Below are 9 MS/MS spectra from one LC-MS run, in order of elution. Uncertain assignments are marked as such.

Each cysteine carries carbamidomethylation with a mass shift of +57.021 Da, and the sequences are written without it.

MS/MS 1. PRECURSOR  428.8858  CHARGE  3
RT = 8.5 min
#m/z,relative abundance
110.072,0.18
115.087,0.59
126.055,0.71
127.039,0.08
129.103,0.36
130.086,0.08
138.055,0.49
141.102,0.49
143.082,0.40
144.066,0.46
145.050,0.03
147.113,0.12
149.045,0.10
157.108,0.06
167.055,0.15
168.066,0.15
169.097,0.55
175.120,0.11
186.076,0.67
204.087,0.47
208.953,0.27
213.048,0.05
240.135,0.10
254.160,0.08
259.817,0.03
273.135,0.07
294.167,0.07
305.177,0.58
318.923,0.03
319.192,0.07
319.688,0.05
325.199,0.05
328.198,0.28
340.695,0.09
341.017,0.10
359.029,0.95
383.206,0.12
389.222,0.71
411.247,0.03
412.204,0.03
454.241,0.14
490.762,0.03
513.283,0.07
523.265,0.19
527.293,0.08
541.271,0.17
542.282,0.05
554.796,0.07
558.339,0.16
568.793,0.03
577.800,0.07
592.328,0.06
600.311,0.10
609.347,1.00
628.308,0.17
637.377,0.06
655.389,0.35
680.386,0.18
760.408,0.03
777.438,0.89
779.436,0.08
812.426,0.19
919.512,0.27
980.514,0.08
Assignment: AAPAPT[+365.1322]HVR
P(correct): 0.90
Mods: O-linked sugar of composition HexNAc1Hex1 on T6; Error: -0.1 ppm; Intensity explained: 59%; Neutral mass: 1283.636 Da; Order taken from the database: P5-T6, H7-V8
Annotation: 175.120 -> y1, 411.247 -> y3, 609.347 -> y5, 305.177 -> y5(2+), 680.386 -> y6, 340.695 -> y6(2+), 777.438 -> y7, 389.222 -> y7(2+), 259.817 -> y7(3+), 143.082 -> b2, 240.135 -> b3, 157.108 -> y1-H2O, 760.408 -> y7-NH3, 115.087 -> a2, 138.055 -> oxonium HexNAc fragment, 144.066 -> oxonium HexNAc fragment, 168.066 -> oxonium HexNAc-2H2O, 186.076 -> oxonium HexNAc-H2O, 204.087 -> oxonium HexNAc, 919.512 -> Y0, 141.102 -> int. AP-CO, 169.097 -> int. AP, 110.072 -> H immonium

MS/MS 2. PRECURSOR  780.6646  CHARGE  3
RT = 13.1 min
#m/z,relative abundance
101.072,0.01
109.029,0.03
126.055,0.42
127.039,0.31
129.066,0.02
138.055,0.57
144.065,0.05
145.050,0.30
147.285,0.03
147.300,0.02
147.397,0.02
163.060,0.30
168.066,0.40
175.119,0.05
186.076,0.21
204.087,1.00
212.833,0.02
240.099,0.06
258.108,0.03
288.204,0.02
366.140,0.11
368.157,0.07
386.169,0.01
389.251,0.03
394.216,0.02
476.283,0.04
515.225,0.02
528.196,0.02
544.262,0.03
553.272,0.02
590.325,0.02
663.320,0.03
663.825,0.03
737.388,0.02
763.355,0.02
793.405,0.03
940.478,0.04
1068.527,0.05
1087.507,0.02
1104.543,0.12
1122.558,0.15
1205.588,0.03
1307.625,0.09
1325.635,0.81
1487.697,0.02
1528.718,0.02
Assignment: EQQFN[+1216.4229]STIR picked at isotope +1
P(correct): 0.90
Mods: an N-glycan of composition HexNAc2Hex5 on N5; Intensity explained: 66%; Neutral mass: 2338.972 Da (M+1 peak); Order taken from the database: E1-Q2
Annotation: 175.119 -> y1, 288.204 -> y2, 389.251 -> y3, 476.283 -> y4, 590.325 -> y5, 737.388 -> y6, 258.108 -> b2, 386.169 -> b3, 240.099 -> b2-H2O, 368.157 -> b3-H2O, 515.225 -> b4-H2O, 138.055 -> oxonium HexNAc fragment, 144.065 -> oxonium HexNAc fragment, 168.066 -> oxonium HexNAc-2H2O, 186.076 -> oxonium HexNAc-H2O, 204.087 -> oxonium HexNAc, 366.140 -> oxonium HexHexNAc, 528.196 -> oxonium Hex2HexNAc, 663.320 -> Y1(2+), 1122.558 -> Y0, 1325.635 -> Y1, 1528.718 -> Y2, 101.072 -> Q immonium, 663.825 -> Y1(2+)+i

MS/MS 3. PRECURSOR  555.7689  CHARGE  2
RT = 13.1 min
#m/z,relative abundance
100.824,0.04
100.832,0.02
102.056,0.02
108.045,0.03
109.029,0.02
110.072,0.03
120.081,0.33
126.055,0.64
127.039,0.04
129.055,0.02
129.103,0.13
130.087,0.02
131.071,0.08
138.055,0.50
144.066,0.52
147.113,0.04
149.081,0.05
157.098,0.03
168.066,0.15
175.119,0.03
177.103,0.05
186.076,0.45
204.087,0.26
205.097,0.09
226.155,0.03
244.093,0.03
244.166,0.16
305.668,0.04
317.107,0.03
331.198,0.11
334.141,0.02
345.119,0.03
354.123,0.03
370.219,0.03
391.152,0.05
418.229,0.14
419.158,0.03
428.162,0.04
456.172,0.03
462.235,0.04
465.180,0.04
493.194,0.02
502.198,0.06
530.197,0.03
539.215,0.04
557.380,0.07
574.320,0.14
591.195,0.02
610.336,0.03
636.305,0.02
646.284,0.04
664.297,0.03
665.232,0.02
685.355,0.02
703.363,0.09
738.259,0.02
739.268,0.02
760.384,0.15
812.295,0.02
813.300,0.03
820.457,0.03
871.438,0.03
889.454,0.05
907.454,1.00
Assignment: FGEGVSSPK plus O-linked sugar of composition HexNAc1 (+203.079 Da), site not determined
P(correct): 0.90
Neutral mass: 1109.523 Da
Annotation: 147.113 -> y1, 244.166 -> y2, 331.198 -> y3, 418.229 -> y4, 574.320 -> y6, 703.363 -> y7, 760.384 -> y8, 205.097 -> b2, 334.141 -> b3, 664.297 -> b7, 129.103 -> y1-H2O, 130.087 -> y1-NH3, 226.155 -> y2-H2O, 685.355 -> y7-H2O, 646.284 -> b7-H2O, 177.103 -> a2, 138.055 -> oxonium HexNAc fragment, 144.066 -> oxonium HexNAc fragment, 168.066 -> oxonium HexNAc-2H2O, 186.076 -> oxonium HexNAc-H2O, 204.087 -> oxonium HexNAc, 907.454 -> Y0, 157.098 -> int. GV, 244.093 -> int. GEG, 102.056 -> E immonium, 120.081 -> F immonium

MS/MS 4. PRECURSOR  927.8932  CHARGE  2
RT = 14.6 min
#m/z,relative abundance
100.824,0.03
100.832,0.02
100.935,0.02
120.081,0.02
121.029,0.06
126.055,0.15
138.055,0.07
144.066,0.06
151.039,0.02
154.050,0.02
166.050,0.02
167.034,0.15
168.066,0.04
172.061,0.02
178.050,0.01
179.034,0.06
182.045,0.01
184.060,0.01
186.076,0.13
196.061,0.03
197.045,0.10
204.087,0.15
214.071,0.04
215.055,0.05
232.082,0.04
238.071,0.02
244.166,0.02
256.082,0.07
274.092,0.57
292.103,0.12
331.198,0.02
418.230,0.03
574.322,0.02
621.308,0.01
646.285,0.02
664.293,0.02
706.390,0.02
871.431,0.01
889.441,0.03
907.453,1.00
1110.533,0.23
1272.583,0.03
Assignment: FGEGVSSPK + O-linked sugar of composition HexNAc1Hex1NeuAc2 (+947.323 Da) (site open)
P(correct): 0.90
Neutral mass: 1853.772 Da
Annotation: 244.166 -> y2, 331.198 -> y3, 418.230 -> y4, 574.322 -> y6, 664.293 -> b7, 646.285 -> b7-H2O, 138.055 -> oxonium HexNAc fragment, 144.066 -> oxonium HexNAc fragment, 168.066 -> oxonium HexNAc-2H2O, 186.076 -> oxonium HexNAc-H2O, 204.087 -> oxonium HexNAc, 274.092 -> oxonium NeuAc-H2O, 292.103 -> oxonium NeuAc, 907.453 -> Y0, 1110.533 -> Y1, 120.081 -> F immonium

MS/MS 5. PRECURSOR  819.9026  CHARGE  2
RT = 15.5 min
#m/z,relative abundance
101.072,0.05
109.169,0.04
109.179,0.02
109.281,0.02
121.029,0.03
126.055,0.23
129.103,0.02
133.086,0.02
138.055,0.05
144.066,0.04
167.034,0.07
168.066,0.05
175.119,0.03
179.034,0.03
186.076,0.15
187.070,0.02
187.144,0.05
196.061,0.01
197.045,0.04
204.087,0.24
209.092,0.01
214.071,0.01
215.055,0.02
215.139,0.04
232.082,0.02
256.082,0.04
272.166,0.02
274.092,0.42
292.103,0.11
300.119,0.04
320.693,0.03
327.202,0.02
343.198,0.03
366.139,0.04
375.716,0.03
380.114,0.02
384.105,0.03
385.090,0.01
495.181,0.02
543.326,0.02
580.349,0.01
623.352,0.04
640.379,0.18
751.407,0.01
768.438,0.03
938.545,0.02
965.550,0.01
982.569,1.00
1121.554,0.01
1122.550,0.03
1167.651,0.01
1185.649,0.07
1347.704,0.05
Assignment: TLQPPSALR and O-linked sugar of composition HexNAc1Hex1NeuAc1 (+656.228 Da), position not fixed by the fragments
P(correct): 0.90
Neutral mass: 1637.791 Da
Annotation: 175.119 -> y1, 543.326 -> y5, 272.166 -> y5(2+), 640.379 -> y6, 320.693 -> y6(2+), 768.438 -> y7, 215.139 -> b2, 343.198 -> b3, 623.352 -> y6-NH3, 751.407 -> y7-NH3, 375.716 -> y7-H2O(2+), 187.144 -> a2, 138.055 -> oxonium HexNAc fragment, 144.066 -> oxonium HexNAc fragment, 168.066 -> oxonium HexNAc-2H2O, 186.076 -> oxonium HexNAc-H2O, 204.087 -> oxonium HexNAc, 274.092 -> oxonium NeuAc-H2O, 292.103 -> oxonium NeuAc, 366.139 -> oxonium HexHexNAc, 982.569 -> Y0, 1185.649 -> Y1, 101.072 -> Q immonium

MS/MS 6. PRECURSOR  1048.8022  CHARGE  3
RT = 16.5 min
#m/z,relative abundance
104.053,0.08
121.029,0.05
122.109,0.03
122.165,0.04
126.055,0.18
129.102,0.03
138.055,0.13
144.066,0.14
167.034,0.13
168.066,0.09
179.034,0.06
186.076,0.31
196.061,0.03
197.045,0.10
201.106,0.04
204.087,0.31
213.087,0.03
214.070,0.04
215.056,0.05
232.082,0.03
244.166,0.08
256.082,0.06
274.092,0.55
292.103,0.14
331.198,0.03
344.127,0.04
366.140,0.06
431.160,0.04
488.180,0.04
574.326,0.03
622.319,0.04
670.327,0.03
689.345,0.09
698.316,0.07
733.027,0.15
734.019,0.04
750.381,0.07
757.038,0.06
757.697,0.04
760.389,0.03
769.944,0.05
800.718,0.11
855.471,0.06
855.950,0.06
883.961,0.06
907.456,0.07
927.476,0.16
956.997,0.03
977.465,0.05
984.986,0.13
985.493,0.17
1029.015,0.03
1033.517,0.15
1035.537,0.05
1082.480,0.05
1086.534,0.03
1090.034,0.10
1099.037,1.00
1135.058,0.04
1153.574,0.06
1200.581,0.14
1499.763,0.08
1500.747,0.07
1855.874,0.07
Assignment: MPDSGPLPETHKFGEGVSSPK plus O-linked sugar of composition HexNAc1Hex1NeuAc2 (+947.323 Da), site not determined
P(correct): 0.90
Neutral mass: 3143.385 Da
Annotation: 244.166 -> y2, 331.198 -> y3, 574.326 -> y6, 760.389 -> y8, 907.456 -> y9, 1035.537 -> y10, 1499.763 -> y14, 750.381 -> y14(2+), 883.961 -> y17(2+), 927.476 -> y18(2+), 984.986 -> y19(2+), 1033.517 -> y20(2+), 689.345 -> y20(3+), 344.127 -> b3, 431.160 -> b4, 488.180 -> b5, 698.316 -> b7, 977.465 -> b19(2+), 129.102 -> y1-H2O, 201.106 -> a2, 670.327 -> a7, 138.055 -> oxonium HexNAc fragment, 144.066 -> oxonium HexNAc fragment, 168.066 -> oxonium HexNAc-2H2O, 186.076 -> oxonium HexNAc-H2O, 204.087 -> oxonium HexNAc, 274.092 -> oxonium NeuAc-H2O, 292.103 -> oxonium NeuAc, 366.140 -> oxonium HexHexNAc, 733.027 -> Y0(3+), 800.718 -> Y1(3+), 1099.037 -> Y0(2+), 1200.581 -> Y1(2+), 213.087 -> int. PD, 104.053 -> M immonium, 985.493 -> y19(2+)+i

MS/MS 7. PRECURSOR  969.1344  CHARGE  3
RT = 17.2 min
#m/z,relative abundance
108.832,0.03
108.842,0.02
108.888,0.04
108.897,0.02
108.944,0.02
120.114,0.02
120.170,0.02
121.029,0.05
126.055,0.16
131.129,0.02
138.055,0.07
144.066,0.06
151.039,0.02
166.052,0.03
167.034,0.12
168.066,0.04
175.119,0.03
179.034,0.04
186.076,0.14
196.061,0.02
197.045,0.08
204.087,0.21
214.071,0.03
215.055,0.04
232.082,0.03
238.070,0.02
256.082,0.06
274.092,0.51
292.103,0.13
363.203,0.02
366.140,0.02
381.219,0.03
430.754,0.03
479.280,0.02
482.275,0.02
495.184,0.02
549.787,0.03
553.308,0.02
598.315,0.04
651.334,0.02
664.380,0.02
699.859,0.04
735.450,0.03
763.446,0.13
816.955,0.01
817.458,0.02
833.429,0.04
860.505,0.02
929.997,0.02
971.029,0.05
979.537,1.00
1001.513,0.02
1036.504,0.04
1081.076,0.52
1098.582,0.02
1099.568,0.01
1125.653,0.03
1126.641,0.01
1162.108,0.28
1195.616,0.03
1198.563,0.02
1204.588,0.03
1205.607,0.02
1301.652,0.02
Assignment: VPERAPLPPPAPS[+947.3230]QFQAR
P(correct): 0.90
Mods: O-linked sugar of composition HexNAc1Hex1NeuAc2 on S13; Error: +1.7 ppm; Intensity explained: 69%; Organism: Homo sapiens; Neutral mass: 2904.381 Da; Order taken from the database: P2-E3, P6-L7, P10-A11, P12-A17
Annotation: 175.119 -> y1, 833.429 -> y7, 1001.513 -> y9, 1098.582 -> y10, 549.787 -> y10(2+), 1195.616 -> y11, 598.315 -> y11(2+), 816.955 -> y15(2+), 929.997 -> y17(2+), 482.275 -> b4, 553.308 -> b5, 763.446 -> b7, 860.505 -> b8, 430.754 -> b8(2+), 479.280 -> b9(2+), 1125.653 -> b11, 735.450 -> a7, 138.055 -> oxonium HexNAc fragment, 144.066 -> oxonium HexNAc fragment, 168.066 -> oxonium HexNAc-2H2O, 186.076 -> oxonium HexNAc-H2O, 204.087 -> oxonium HexNAc, 274.092 -> oxonium NeuAc-H2O, 292.103 -> oxonium NeuAc, 366.140 -> oxonium HexHexNAc, 979.537 -> Y0(2+), 1081.076 -> Y1(2+), 363.203 -> int. PPPA, 664.380 -> int. PERAPL, 817.458 -> y15(2+)+i

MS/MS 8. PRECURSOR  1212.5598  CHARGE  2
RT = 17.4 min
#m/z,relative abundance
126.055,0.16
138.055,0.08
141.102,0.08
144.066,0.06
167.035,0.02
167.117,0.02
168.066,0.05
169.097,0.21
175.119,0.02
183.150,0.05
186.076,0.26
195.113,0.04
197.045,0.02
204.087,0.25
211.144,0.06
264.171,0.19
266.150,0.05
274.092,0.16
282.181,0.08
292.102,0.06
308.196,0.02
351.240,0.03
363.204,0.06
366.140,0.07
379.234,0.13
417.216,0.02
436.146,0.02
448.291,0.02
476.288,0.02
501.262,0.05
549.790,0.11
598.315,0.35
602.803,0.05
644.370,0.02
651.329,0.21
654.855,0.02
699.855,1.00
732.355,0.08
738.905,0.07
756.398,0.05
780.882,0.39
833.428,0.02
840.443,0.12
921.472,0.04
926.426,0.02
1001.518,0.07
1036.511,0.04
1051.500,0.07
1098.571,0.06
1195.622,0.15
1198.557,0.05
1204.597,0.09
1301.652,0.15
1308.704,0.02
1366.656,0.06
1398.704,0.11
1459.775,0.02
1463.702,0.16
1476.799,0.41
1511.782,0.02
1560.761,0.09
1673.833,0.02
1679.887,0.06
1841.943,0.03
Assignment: APLPPPAPS[+947.3230]QFQAR
P(correct): 0.90
Mods: O-linked sugar of composition HexNAc1Hex1NeuAc2 on S9; Error: -2.7 ppm; Intensity explained: 55%; Organism: Homo sapiens; Neutral mass: 2423.105 Da; Order taken from the database: A1-P2, P6-A7, P8-A13
Annotation: 175.119 -> y1, 833.428 -> y7, 417.216 -> y7(2+), 1001.518 -> y9, 501.262 -> y9(2+), 1098.571 -> y10, 549.790 -> y10(2+), 1195.622 -> y11, 598.315 -> y11(2+), 1308.704 -> y12, 654.855 -> y12(2+), 169.097 -> b2, 282.181 -> b3, 379.234 -> b4, 476.288 -> b5, 264.171 -> b3-H2O, 141.102 -> a2, 351.240 -> a4, 448.291 -> a5, 138.055 -> oxonium HexNAc fragment, 144.066 -> oxonium HexNAc fragment, 168.066 -> oxonium HexNAc-2H2O, 186.076 -> oxonium HexNAc-H2O, 204.087 -> oxonium HexNAc, 274.092 -> oxonium NeuAc-H2O, 292.102 -> oxonium NeuAc, 366.140 -> oxonium HexHexNAc, 738.905 -> Y0(2+), 840.443 -> Y1(2+), 1476.799 -> Y0, 1679.887 -> Y1, 167.117 -> int. PP-CO, 183.150 -> int. PL-CO, 195.113 -> int. PP, 211.144 -> int. PL, 266.150 -> int. PPA, 308.196 -> int. PLP, 363.204 -> int. PPPA

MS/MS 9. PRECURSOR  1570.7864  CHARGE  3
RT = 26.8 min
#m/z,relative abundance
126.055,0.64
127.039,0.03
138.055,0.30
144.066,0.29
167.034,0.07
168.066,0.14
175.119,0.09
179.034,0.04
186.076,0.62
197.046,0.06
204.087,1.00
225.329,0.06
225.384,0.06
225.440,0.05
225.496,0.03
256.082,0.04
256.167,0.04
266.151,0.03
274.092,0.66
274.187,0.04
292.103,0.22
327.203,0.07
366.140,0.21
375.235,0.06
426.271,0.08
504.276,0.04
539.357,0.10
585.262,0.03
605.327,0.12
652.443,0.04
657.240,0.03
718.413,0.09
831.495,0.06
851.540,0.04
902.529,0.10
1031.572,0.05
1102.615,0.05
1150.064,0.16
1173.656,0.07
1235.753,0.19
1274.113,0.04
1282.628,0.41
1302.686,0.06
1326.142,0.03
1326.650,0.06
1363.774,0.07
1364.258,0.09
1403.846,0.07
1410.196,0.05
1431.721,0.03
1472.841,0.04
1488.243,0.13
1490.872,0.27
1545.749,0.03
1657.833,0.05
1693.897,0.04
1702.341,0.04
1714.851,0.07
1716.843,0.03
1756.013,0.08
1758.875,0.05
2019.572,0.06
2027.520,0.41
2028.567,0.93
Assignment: unidentified
Neutral mass: 4709.337 Da

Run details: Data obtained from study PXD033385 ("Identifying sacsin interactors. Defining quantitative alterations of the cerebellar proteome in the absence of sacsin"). The study's record names Homo sapiens and Mus musculus. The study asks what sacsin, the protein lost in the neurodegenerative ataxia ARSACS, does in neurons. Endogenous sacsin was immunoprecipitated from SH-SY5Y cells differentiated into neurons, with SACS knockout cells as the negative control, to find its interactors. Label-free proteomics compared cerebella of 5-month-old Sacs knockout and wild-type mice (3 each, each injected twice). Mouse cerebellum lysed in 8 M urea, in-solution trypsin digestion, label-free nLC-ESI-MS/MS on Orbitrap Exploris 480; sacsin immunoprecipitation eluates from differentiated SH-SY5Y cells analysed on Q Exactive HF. Sample details: strain: SH-SY5Y; material: SH-SY5Y cells differentiated into neurons; genotype: SACS knockout; treatment: anti-sacsin immunoprecipitation; extract: sacsin immunoprecipitation eluate; method: Q Exactive HF. Peptides were produced with trypsin as the protease. Ions fragmented via HCD.